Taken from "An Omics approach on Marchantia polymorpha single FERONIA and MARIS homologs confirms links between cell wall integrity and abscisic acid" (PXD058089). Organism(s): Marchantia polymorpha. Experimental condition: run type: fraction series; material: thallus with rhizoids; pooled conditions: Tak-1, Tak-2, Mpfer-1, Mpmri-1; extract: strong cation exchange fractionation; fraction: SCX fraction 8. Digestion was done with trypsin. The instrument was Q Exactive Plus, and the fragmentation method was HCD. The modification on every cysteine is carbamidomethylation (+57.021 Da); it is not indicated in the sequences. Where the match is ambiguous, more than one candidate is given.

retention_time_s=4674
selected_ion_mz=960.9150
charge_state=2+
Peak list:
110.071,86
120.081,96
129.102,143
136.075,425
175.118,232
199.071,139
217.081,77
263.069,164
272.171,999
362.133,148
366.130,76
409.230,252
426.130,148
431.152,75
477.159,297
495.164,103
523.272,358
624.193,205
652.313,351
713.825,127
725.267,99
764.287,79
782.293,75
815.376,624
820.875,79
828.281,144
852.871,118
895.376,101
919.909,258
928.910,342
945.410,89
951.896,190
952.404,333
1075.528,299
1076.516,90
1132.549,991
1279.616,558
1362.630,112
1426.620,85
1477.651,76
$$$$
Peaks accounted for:
  175.12 y1
  272.17 y2
  409.23 y3
  523.27 y4
  652.31 y5
  815.38 y6
  1075.53 y8
  1132.55 y9
  1279.62 y10
  713.83 y11^2+
  852.87 y13^2+
  217.08 b2
  945.41 y7-17
  820.88 y13-64^2+
  199.07 b2-18
  362.13 b3-18
  477.16 b4-18
  624.19 b5-18
  782.29 b7-64
  828.28 b7-18
  895.38 b8-64
  928.91 precursor-64^2+
  952.40 precursor-17^2+
  263.07 int. DM[Oxidation]
  366.13 int. SYD
  426.13 int. YDM[Oxidation]
  110.07 imm H
  120.08 imm F
  136.08 imm Y
Likeliest peptide: ESYDM[Oxidation]FGIFYENHPR
Estimated probability: 0.99
Mods: oxidation on M5 | Elemental formula: C87H117N21O27S | Calculated mass: 1919.8148 Da | Mass error: +0.3 ppm | Matched intensity: 86% | Backbone bonds with an ion: 11 of 14 | Protein match: NAD(P)H-quinone oxidoreductase subunit J, chloroplastic (ndhJ, A0A2Z6DT53) | Position in protein: 124-138 | Organism: Marchantia polymorpha | Residues whose order the peaks leave open: E1-S2, Y3-D4, I8-F9